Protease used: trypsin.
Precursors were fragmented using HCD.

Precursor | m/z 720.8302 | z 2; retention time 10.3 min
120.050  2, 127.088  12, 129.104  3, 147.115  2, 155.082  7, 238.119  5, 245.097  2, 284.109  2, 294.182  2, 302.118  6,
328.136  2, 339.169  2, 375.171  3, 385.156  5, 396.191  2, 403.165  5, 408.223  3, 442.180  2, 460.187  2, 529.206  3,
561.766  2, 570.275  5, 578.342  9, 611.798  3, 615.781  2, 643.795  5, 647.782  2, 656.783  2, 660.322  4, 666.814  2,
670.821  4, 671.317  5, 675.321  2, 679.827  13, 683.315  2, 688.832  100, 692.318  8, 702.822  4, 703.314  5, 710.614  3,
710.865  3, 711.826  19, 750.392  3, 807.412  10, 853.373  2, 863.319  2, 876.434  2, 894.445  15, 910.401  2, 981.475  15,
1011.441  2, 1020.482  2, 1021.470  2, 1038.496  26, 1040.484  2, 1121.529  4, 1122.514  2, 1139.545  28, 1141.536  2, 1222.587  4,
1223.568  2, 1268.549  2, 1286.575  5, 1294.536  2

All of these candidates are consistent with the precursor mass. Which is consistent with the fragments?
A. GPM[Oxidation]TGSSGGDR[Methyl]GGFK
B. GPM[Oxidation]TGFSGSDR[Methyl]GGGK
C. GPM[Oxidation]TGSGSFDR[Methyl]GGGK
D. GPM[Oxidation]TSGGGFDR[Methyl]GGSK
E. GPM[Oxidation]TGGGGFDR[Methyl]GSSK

Which one? A, GPM[Oxidation]TGSSGGDR[Methyl]GGFK.

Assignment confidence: almost certain
Peak assignments:
a2+ 127.09
y1+ 147.12
b2+ 155.08
b3-CH4SO+ 238.12
int(PM[Oxidation]) 245.10
b3-H2O+ 284.11
y2+ 294.18
b3+ 302.12
b4-CH4SO+ 339.17
a4+ 375.17
b4-H2O+ 385.16
b5-CH4SO+ 396.19
b4+ 403.17
y4+ 408.22
b5-H2O+ 442.18
b5+ 460.19
b6-H2O+ 529.21
y12-NH3++ 561.77
y12++ 570.28
y5+ 578.34
y13-CH4SO++ 611.80
y13++ 643.80
b14++ 647.78
y14-CH4SO++ 660.32
y14-H2O++ 683.32
precursor-CH4SO++ 688.83
y14++ 692.32
precursor-H2O++ 711.83
y7+ 750.39
y8+ 807.41
b10+ 863.32
y9-H2O+ 876.43
y9+ 894.45
y10+ 981.48
y11-H2O+ 1020.48
y11-NH3+ 1021.47
y11+ 1038.50
y12-H2O+ 1121.53
y12-NH3+ 1122.51
y12+ 1139.55
y13-CH4SO+ 1222.59
y13+ 1286.58